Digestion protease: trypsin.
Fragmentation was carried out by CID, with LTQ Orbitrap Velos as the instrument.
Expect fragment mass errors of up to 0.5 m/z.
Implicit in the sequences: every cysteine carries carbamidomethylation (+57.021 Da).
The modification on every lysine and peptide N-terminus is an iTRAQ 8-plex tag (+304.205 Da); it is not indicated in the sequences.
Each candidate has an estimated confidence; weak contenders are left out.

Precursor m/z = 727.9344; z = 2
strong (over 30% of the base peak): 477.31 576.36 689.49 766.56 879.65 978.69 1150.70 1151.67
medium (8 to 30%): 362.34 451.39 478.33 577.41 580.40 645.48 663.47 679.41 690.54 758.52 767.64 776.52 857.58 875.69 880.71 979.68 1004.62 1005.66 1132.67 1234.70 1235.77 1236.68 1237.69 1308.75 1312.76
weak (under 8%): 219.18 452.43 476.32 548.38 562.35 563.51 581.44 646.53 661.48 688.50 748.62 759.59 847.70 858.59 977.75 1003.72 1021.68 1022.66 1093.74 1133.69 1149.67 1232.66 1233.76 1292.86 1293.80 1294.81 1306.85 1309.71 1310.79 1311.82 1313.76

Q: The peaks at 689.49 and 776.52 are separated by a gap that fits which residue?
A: Delta = 87.03; match: serine (S) (residue mass 87.03).

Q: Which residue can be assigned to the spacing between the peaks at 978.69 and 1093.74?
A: Taking the difference yields 115.05, in agreement with aspartate (D), residue mass 115.03.

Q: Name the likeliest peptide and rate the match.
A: GDVISVEK
ID confidence: confident
Next best: none close

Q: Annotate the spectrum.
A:
451.39 → y1 +K
580.40 → y2 +E
679.41 → y3 +V
766.56 → y4 +S
879.65 → y5 +I
978.69 → y6 +V
1093.74 → y7 +D
362.34 → b1 +G
477.31 → b2 +D
576.36 → b3 +V
689.49 → b4 +I
776.52 → b5 +S
875.69 → b6 +V
1004.62 → b7 +E
562.35 → y2-H2O
758.52 → b5-H2O
857.58 → b6-H2O
548.38 → a3
452.43 → y1 iso1
478.33 → b2 iso1
577.41 → b3 iso1
581.44 → y2 iso1
690.54 → b4 iso1
759.59 → b5-H2O iso1
767.64 → y4 iso1
880.71 → y5 iso1
979.68 → y6 iso1
1005.66 → b7 iso1

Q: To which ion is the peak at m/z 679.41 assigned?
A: m/z: 679.41 | Ion: y3 | Description: the last 3 residues (VEK), charge 1+

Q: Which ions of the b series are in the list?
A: b1, b2, b3, b4, b5, b6 and b7.

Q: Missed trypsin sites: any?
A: Zero missed sites.

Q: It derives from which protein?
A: Integrin-linked kinase-associated serine/threonine phosphatase 2C (Ilkap, Q9Z1Z6, Rattus norvegicus), residues 178 to 185.